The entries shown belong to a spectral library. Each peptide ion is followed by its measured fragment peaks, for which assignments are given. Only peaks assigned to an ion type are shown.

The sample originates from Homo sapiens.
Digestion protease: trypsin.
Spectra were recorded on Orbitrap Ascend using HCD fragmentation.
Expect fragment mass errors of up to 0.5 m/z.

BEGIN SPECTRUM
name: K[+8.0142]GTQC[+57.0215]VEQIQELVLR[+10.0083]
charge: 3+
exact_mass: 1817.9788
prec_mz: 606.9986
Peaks
177.09, 298 b2-NH3
185.07, 486 y1
199.11, 278 y3++
397.26, 338 y3
510.35, 354 y4
639.40, 688 y5
646.31, 439 b11-H2O++
682.39, 436 b6
750.46, 295 y6-NH3
767.53, 1000 y6
880.58, 274 y7
939.46, 645 b8
END SPECTRUM
Match confidence: 99%